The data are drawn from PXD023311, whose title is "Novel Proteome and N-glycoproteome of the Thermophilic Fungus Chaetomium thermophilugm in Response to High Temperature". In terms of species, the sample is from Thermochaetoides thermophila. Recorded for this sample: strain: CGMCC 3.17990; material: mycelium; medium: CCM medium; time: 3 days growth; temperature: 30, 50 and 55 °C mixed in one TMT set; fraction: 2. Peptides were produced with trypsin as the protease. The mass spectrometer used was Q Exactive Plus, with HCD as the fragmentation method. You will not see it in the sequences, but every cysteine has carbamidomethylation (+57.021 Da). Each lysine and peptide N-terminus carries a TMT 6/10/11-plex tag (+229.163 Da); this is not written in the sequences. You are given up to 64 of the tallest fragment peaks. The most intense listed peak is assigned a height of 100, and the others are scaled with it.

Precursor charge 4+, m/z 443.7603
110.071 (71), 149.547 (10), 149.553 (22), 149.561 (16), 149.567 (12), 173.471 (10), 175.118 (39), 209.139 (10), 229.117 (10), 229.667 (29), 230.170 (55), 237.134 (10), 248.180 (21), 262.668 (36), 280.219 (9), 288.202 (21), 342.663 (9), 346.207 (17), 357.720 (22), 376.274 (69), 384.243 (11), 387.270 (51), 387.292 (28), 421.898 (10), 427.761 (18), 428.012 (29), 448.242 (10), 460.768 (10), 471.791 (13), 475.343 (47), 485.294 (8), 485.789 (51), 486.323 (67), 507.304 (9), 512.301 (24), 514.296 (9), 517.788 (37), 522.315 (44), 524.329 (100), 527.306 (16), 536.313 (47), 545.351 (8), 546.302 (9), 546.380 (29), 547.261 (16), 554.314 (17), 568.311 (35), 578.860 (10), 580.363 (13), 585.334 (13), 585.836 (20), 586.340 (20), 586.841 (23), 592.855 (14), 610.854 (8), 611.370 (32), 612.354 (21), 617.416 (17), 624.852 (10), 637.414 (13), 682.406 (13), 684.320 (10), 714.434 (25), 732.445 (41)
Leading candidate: KM(+15.99)EGNTLHVLR
Confidence: confident, 99%
Modifications: oxidation on M2
Monoisotopic mass: 1771.0180 Da
Matched intensity: 34%
Bond coverage: 7 of 10
Protein: N-acetyltransferase-like protein (CTHT_0036120, G0S7A1)
Residues: 305-315
Neutral mass: 1771.012 Da
Order not shown by the fragments: K1-G4
Assigned peaks: immonium H at 110.07, y1 at 175.12, tag ion at 230.17, y4(2+) at 262.67, y2 at 288.20, y3 at 387.27, precursor-64(4+) at 427.76, precursor-64(4+) isotope at 428.01, b4(2+) at 460.77, y4-17 at 507.30, b5(2+) at 517.79, y4 at 524.33, b6(2+) at 568.31, b7(2+) at 624.85, y5 at 637.41